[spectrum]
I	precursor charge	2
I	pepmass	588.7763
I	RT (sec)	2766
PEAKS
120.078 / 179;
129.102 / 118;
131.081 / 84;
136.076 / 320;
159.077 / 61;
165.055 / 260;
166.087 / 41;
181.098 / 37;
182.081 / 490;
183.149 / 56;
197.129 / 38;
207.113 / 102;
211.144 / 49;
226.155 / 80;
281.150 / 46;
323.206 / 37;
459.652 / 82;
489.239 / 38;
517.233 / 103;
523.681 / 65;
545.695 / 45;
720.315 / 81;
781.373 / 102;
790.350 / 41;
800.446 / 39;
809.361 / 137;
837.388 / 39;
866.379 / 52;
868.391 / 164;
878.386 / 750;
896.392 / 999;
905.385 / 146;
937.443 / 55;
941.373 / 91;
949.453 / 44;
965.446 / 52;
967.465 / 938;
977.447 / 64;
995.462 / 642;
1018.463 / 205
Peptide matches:
1. SALDRCYSVY | 99%
Modifications: none | Formula: C51H77N13O17S | Theoretical neutral mass: 1175.5281 Da | Matched intensity: 71% | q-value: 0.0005 | Protein match: Hydroxymethylglutaryl-CoA synthase, cytoplasmic (HMGCS1, Q01581) | Order not fixed by the main ion series: S1-A2, R5-Y7
Peak annotations: [(131.081, "a2"), (136.076, "immonium Y"), (159.077, "b2"), (182.081, "y1"), (281.150, "y2"), (790.350, "y6"), (809.361, "b7"), (878.386, "b8-H2O"), (896.392, "b8"), (905.385, "y7"), (967.465, "a9"), (977.447, "b9-H2O"), (995.462, "b9"), (1018.463, "y8")]

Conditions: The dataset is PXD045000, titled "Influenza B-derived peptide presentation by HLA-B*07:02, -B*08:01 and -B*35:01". The sample analysed here came from Homo sapiens. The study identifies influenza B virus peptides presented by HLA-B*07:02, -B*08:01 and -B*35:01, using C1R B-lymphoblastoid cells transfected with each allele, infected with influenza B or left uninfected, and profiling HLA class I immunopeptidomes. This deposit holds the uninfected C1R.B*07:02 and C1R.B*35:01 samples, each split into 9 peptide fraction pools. Conditions of this sample: strain: C1R.B*35:01; material: B-lymphoblastoid cells; genotype: transfected with HLA-B*35:01; treatment: uninfected; extract: HLA class I peptides immunopurified with W6/32 antibody; fraction: pool 7. These are peptides measured without any protease digest. What were the spectra measured on? Q Exactive.